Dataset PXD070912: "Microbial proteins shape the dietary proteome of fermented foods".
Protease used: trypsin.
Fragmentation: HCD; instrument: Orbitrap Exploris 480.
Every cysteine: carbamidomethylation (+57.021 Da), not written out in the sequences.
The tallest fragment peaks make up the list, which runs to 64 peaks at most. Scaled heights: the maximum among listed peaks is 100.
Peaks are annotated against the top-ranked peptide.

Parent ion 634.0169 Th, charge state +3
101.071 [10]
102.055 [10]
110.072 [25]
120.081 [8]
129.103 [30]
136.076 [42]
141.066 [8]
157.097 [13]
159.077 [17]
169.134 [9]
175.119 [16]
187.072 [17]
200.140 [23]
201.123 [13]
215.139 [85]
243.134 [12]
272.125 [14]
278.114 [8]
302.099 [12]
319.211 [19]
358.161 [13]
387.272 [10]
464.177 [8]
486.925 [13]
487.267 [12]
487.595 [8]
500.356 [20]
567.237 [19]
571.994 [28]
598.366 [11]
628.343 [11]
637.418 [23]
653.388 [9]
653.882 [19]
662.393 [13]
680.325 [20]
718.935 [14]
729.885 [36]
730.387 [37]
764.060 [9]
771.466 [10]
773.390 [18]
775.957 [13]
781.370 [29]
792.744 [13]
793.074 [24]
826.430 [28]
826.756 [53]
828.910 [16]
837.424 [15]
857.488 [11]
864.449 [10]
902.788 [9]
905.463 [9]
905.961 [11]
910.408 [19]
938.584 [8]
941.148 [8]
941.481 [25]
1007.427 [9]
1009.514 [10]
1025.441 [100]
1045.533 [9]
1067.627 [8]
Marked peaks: 175.119 y1+, 387.272 y3+, 500.356 y4+, 637.418 y5+, 319.211 y5++, 938.584 y8+, 1067.627 y9+, 598.366 y10++, 662.393 y11++, 718.935 y12++, 775.957 y13++, 857.488 y14++, 571.994 y14+++, 187.072 b2+, 464.177 b4+, 653.388 y11-H2O++, 653.882 y11-NH3++, 159.077 a2+, 628.343 precursor-NH3+++, 101.071 immonium Q, 102.055 immonium E, 110.072 immonium H, 136.076 immonium Y
Call: ADYNIQKESTLHLVLR
Confidence: fair
Also possible: ADYNIQKESTLHLVIR (speculative)